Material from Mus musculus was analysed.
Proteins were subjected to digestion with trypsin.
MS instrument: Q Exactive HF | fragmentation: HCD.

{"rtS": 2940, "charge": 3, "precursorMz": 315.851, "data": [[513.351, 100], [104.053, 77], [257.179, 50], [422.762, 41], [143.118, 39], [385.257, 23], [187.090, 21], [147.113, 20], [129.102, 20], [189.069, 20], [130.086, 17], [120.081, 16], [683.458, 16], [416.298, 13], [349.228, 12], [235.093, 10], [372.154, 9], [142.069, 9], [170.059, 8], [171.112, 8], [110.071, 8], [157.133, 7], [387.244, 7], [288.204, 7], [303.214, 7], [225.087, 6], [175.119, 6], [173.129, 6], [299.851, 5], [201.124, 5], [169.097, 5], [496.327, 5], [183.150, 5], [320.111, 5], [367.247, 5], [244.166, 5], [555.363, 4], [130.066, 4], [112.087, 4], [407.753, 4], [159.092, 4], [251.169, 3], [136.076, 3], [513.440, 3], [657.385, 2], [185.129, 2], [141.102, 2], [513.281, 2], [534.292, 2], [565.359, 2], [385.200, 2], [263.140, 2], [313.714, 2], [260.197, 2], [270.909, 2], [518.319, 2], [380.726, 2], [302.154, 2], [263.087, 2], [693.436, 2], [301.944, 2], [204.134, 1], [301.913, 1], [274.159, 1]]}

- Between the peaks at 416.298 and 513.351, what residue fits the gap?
  The peaks are 97.053 apart, matching proline (P) with residue mass 97.053.

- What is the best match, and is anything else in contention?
  MMGIPIRK (99%)

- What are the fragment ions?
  {"y1+": 147.113, "y2+": 303.214, "y3+": 416.298, "y4+": 513.351, "y4++": 257.179, "y6+": 683.458, "y7++": 407.753, "b2+": 263.087, "b3+": 320.111, "y1-H2O+": 129.102, "y1-NH3+": 130.086, "y4-NH3+": 496.327, "a2+": 235.093, "GI-CO internal": 143.118, "GI internal": 171.112, "MG internal": 189.069, "MGI internal": 302.154, "PIR internal": 367.247, "immonium M": 104.053, "immonium R-NH3": 112.087}

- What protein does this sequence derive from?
  Threonine synthase-like 1 (Thnsl1, Q8BH55), residues 522 to 529.

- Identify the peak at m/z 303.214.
  The annotation at m/z 303.214 is y2+, which stands for the last 2 residues (RK), charge 1+.

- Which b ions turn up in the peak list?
  b2 and b3.